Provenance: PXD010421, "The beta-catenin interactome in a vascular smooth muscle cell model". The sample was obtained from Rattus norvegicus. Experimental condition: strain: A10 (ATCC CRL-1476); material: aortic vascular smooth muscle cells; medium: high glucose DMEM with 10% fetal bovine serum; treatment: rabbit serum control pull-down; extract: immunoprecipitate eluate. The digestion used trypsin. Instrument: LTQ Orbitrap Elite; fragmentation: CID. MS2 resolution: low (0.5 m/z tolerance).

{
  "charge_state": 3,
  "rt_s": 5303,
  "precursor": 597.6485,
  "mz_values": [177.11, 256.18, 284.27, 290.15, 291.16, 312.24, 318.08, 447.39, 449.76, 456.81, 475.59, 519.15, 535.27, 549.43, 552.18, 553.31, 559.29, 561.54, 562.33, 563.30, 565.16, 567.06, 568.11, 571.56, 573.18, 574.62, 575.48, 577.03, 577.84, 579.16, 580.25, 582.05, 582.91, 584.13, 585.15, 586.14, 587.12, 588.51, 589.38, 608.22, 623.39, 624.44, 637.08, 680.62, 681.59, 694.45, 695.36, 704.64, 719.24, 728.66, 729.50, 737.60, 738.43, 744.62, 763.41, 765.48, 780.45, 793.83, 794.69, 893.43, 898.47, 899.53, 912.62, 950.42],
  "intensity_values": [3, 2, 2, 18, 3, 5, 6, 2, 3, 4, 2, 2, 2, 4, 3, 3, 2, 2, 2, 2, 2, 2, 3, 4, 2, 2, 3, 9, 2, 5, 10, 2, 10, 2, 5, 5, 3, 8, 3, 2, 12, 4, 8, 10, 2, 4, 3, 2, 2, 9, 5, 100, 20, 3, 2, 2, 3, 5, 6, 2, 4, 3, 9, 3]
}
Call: (+57.02)-FLNSGGFIGFAPTIHR
ID confidence: 80%
Other contenders: another sequence or form 20%
What each peak is:
- y14²⁺, 737.60
- a2, 290.15
- y5, 623.39
- y13²⁺, 680.62
- y10²⁺, 580.25
- y14-H2O²⁺, 728.66
- y12²⁺, 637.08
- b2, 318.08
- b10²⁺, 549.43
- y6, 694.45
- y8, 898.47
- y8²⁺, 449.76
- b7, 780.45
- a1, 177.11
- b9, 950.42